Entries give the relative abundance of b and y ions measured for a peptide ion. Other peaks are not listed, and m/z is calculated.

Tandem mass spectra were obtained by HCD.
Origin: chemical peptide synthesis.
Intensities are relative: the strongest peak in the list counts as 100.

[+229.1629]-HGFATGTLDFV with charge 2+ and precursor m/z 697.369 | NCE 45
118.086	4	y1
265.155	20	y2
367.229	54	b1
372.206	7	b5(2+)
400.716	16	b6(2+)
424.251	73	b2
451.240	2	b7(2+)
571.319	100	b3
642.356	60	b4
743.404	13	b5
800.425	22	b6
901.473	7	b7
1129.584	4	b9

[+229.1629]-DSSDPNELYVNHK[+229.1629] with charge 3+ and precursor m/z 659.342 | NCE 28
257.171	17	y2(2+)
314.192	26	y3(2+)
345.197	5	b1
363.727	25	y4(2+)
376.276	46	y1
445.258	35	y5(2+)
501.800	17	y6(2+)
513.335	35	y2
566.322	5	y7(2+)
627.378	68	y3
634.288	100	b4
671.869	83	y9(2+)
726.446	41	y4
731.341	5	b5
845.384	15	b6
889.509	26	y5
974.426	41	b7
1087.510	26	b8
1250.574	14	b9
1349.642	6	b10
1463.685	4	b11

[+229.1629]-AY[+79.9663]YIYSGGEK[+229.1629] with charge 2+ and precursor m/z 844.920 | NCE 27
301.207	50	b1
376.276	100	y1
505.318	15	y2
544.237	38	b2
562.340	25	y3
619.361	52	y4
706.393	73	y5
707.300	35	b3
820.384	63	b4
869.457	69	y6
982.541	16	y7
983.448	27	b5
1070.480	6	b6
1127.501	4	b7
1145.604	13	y8
1184.523	4	b8
1313.565	19	b9
1388.634	10	y9

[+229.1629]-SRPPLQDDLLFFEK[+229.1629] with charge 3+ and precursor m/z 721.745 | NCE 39
317.202	2	b1
326.697	2	y3(2+)
376.276	33	y1
390.750	2	b5(2+)
454.779	6	b6(2+)
473.303	6	b2
505.318	28	y2
512.293	25	b7(2+)
569.806	100	b8(2+)
626.348	27	b9(2+)
652.387	28	y3
682.890	22	b10(2+)
756.425	7	b11(2+)
799.455	23	y4
829.959	2	b12(2+)
845.966	2	y12(2+)
894.480	2	b13(2+)
912.539	7	y5
1023.578	2	b7
1025.623	5	y6
1138.605	9	b8
1140.650	3	y7
1251.689	3	b9
1364.774	2	b10

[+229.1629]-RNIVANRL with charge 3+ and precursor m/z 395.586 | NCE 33
132.102	29	y1
193.639	27	b1(2+)
250.661	32	b2(2+)
307.203	13	b3(2+)
356.737	22	b4(2+)
386.271	5	b1
392.256	18	b5(2+)
402.246	10	y3
449.277	41	b6(2+)
473.283	100	y4
527.328	16	b7(2+)
572.352	53	y5
685.436	12	y6
799.478	6	y7

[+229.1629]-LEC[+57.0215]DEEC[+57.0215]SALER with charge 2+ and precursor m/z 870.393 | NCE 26
175.119	83	y1
304.162	6	y2
343.254	49	b1
472.297	53	b2
488.283	5	y4
575.315	9	y5
632.328	13	b3
735.345	36	y6
747.354	100	b4
864.388	27	y7
876.397	35	b5
993.431	92	y8
1005.440	43	b6
1108.458	15	y9
1165.470	16	b7
1268.488	41	y10
1323.539	35	b9
1397.531	62	y11
1436.624	23	b10
1565.666	55	b11

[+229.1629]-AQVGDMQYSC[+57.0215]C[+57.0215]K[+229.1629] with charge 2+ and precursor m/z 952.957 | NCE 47
301.207	100	b1
376.276	19	y1
429.266	93	b2
528.334	12	b3
536.306	14	y2
585.356	8	b4
696.337	9	y3
700.383	55	b5
783.369	8	y4
831.423	8	b6
946.432	4	y5
959.482	6	b7

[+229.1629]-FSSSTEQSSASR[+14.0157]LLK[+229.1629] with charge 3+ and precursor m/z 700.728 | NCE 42
376.276	100	y1
377.239	61	b1
430.300	6	y5(2+)
464.271	30	b2
465.819	8	y6(2+)
489.360	83	y2
509.335	7	y7(2+)
551.303	33	b3
552.851	5	y8(2+)
602.444	83	y3
616.880	30	y9(2+)
638.335	38	b4
681.401	6	y10(2+)
731.925	11	y11(2+)
739.382	45	b5
749.870	8	b12(2+)
775.441	13	y12(2+)
806.412	6	b13(2+)
818.957	13	y13(2+)
862.473	37	y14(2+)
862.954	34	b14(2+)
868.425	58	b6
996.484	19	b7
1017.662	5	y7
1083.516	7	b8
1104.694	13	y8
1170.548	7	b9
1232.752	10	y9
1241.585	6	b10
1328.617	6	b11
1361.795	6	y10
1549.875	5	y12

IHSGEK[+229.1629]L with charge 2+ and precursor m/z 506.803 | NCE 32
251.150	70	b2
338.182	10	b3
441.256	32	b6(2+)
450.261	75	y6(2+)
489.360	8	y2
524.246	2	b5
618.402	3	y3
675.424	25	y4
762.456	100	y5

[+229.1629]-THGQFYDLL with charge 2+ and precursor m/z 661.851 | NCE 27
245.186	3	y2
327.182	4	b4(2+)
400.716	11	b5(2+)
482.248	5	b6(2+)
525.298	1	b3
539.761	100	b7(2+)
596.303	17	b8(2+)
653.357	7	b4
800.425	4	b5
963.489	2	b6
1078.516	4	b7

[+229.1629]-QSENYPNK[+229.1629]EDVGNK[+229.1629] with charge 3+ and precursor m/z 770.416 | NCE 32
358.229	23	b1
376.276	11	y1
445.261	7	b2
490.319	5	y2
547.340	25	y3
574.303	14	b3
624.372	9	y7(2+)
646.409	54	y4
681.393	2	y8(2+)
688.346	23	b4
710.385	16	b8(2+)
729.919	48	y9(2+)
761.435	19	y5
774.907	23	b9(2+)
811.451	16	y10(2+)
832.420	100	b10(2+)
851.410	26	b5
868.473	18	y11(2+)
881.954	13	b11(2+)
890.478	11	y6
910.465	4	b12(2+)
932.994	7	y12(2+)
967.486	11	b13(2+)
976.510	44	y13(2+)
1062.505	3	b7
1247.736	1	y7
1361.779	2	y8
1458.832	5	y9

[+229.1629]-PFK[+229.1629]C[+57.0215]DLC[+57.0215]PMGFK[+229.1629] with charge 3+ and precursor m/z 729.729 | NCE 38
376.276	44	y1
404.733	5	y5(2+)
416.278	4	b3(2+)
474.291	5	b2
484.748	2	y6(2+)
523.344	10	y2
553.807	100	b5(2+)
580.366	32	y3
610.349	13	b6(2+)
690.364	24	b7(2+)
711.406	19	y4
738.891	3	b8(2+)
804.411	2	b9(2+)
808.459	43	y5
832.922	3	b10(2+)
968.490	8	y6
1081.574	6	y7
1106.607	6	b5
1196.600	2	y8
1219.691	3	b6